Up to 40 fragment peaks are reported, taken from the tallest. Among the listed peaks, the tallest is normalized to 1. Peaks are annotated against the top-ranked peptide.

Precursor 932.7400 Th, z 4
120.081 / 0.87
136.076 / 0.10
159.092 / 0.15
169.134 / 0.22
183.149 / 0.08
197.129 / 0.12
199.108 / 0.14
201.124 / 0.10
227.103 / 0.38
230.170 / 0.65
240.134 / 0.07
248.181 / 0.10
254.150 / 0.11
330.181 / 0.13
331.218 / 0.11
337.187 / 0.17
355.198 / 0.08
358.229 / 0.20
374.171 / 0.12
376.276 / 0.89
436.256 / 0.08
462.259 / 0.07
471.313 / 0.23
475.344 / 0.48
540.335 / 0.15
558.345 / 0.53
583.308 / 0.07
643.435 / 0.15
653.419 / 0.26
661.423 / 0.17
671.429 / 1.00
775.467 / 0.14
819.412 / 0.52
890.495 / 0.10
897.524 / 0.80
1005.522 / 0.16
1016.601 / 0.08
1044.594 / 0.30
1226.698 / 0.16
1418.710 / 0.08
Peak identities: y1 at 376.276 | y2 at 475.344 | y3 at 661.423 | y3++ at 331.218 | y4 at 775.467 | y5 at 890.495 | y6 at 1005.522 | y10 at 1418.710 | b1 at 358.229 | b2 at 471.313 | b3 at 558.345 | b4 at 671.429 | b6 at 897.524 | b7 at 1044.594 | b3-H2O at 540.335 | b4-H2O at 653.419 | b9-H2O at 1226.698 | a4 at 643.435 | a7 at 1016.601 | int(PV-CO) at 169.134 | int(PV) at 197.129 | int(PE-CO) at 199.108 | int(LS) at 201.124 | int(PE) at 227.103 | int(PVG) at 254.150 | int(PVGT) at 355.198 | int(PEF) at 374.171 | int(PVGTVE) at 583.308 | Imm-F at 120.081 | Imm-W at 159.092 | cleaved tag at 230.170
Likeliest peptide: [TMT6plex]-QLSLPEFISLPVGTVENQQGQDIDDNWVK[TMT6plex]
Assignment confidence: probable, 90%
Lower-ranked matches: none
Elemental formula: C161[13C]8H265N39[15N]2O53
Theoretical neutral mass: 3726.9511 Da
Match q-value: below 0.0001
Source protein: 45 kDa calcium-binding protein (Sdf4, Q61112)
Protein positions: 251-279
Organism: Mus musculus
Order not fixed by the main ion series: P5-E6, I8-Q19, G20-I23

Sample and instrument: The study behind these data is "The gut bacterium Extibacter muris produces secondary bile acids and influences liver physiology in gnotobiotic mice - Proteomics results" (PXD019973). Organism of origin: Mus musculus. Digestion of the proteins employed trypsin. Acquired on Q Exactive HF.